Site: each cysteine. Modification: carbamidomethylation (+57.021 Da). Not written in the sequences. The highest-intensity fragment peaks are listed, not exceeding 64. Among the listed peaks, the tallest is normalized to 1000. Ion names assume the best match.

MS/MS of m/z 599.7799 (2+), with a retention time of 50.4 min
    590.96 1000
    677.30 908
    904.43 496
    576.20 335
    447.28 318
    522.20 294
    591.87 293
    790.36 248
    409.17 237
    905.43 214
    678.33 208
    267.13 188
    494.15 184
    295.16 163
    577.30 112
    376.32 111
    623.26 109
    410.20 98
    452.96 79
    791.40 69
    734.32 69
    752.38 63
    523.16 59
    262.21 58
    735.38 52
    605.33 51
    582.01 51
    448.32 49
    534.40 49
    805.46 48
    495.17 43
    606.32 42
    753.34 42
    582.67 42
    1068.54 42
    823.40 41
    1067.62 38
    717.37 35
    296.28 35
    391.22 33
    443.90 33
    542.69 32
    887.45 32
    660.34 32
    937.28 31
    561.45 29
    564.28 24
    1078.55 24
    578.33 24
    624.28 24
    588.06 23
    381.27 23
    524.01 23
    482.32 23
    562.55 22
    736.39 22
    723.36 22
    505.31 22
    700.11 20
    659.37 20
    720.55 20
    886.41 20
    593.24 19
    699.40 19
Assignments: 262.21 y2, 267.13 a2, 295.16 b2, 376.32 y3, 381.27 a3, 391.22 b3-H2O, 409.17 b3, 447.28 y4, 448.32 y4 M+1, 494.15 a4, 505.31 b4-NH3, 522.20 b4, 523.16 b4 M+1, 534.40 y9²⁺, 576.20 y5, 577.30 y5 M+1, 590.96 precursor-H2O²⁺, 605.33 b5-H2O, 623.26 b5, 624.28 b5 M+1, 659.37 y6-H2O, 660.34 y6-NH3, 677.30 y6, 678.33 y6 M+1, 734.32 b6-H2O, 752.38 b6, 790.36 y7, 791.40 y7 M+1, 823.40 b7, 886.41 y8-H2O, 887.45 y8-NH3, 904.43 y8, 905.43 y8 M+1, 1067.62 y9
Top hit: MYNLTEANSR (0.99)
PTMs: none
Formula: C49H79N15O18S
Precursor mass error: +0.4 ppm
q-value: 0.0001
Order not fixed by the main ion series: S9-R10

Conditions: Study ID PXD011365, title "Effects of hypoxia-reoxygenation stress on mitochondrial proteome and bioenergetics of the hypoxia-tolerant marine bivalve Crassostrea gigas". The material is from Magallana gigas. Conditions of this sample: material: gill mitochondria; extract: phosphoprotein-enriched mitochondrial proteins. The digesting enzyme was trypsin. Acquired with CID fragmentation. Fragments were measured at unit resolution, so match them within 0.5 m/z.